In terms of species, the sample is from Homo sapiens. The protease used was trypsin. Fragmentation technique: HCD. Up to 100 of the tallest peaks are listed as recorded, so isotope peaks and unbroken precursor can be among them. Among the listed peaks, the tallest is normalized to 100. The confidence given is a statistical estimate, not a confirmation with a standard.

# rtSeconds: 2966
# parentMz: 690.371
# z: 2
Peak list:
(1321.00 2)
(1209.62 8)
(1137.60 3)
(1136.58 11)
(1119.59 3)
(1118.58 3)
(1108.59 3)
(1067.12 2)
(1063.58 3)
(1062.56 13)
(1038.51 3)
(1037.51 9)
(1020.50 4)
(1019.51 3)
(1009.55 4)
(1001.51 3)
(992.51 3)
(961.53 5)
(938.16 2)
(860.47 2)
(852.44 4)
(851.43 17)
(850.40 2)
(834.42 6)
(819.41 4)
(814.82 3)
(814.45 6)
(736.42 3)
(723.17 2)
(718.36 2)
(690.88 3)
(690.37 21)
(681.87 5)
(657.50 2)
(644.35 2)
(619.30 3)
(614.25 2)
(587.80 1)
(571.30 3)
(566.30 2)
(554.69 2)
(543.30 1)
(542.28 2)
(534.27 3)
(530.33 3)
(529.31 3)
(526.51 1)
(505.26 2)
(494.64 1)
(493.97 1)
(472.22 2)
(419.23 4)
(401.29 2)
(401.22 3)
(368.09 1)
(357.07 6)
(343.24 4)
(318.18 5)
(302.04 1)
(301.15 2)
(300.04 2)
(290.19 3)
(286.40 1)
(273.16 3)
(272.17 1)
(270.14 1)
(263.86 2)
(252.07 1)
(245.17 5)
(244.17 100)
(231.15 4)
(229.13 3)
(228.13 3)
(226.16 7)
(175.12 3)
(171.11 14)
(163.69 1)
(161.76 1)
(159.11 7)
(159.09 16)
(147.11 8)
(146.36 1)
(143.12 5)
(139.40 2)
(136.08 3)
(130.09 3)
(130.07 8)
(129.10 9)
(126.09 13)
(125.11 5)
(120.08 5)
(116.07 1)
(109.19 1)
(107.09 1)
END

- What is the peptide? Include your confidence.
  (ac)-KFTFGLDWVPK (99%)

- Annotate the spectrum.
  y1 147.11, y2 244.17, y3 343.24, y4 529.31, y5 644.35, y7 814.45, y8 961.53, y9 1062.56, y10 1209.62, b1 171.11, b2 318.18, b3 419.23, b4 566.30, b7 851.43, b8 1037.51, b9 1136.58, y1-H2O 129.10, y1-NH3 130.09, y2-H2O 226.16, b2-NH3 301.15, b3-H2O 401.22, b7-NH3 834.42, b8-H2O 1019.51, b8-NH3 1020.50, b9-H2O 1118.58, a1 143.12, a2 290.19, a9 1108.59, prec-NH3²⁺ 681.87, prec²⁺ 690.37, Imm-F 120.08, Imm-W 159.09, y2 M+1 245.17, b8 M+1 1038.51, b9-H2O M+1 1119.59

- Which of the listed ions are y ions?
  y1, y2, y3, y4, y5, y7, y8, y9 and y10.

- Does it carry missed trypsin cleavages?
  Missed sites: 1, after K1.

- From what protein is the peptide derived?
  Ubiquitin carboxyl-terminal hydrolase 5 (USP5, P45974), residues 575 to 585 (not unique: other genes encoding it, 1).

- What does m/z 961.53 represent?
  That peak, m/z 961.53, is y8: the last 8 residues (FGLDWVPK), charge 1+.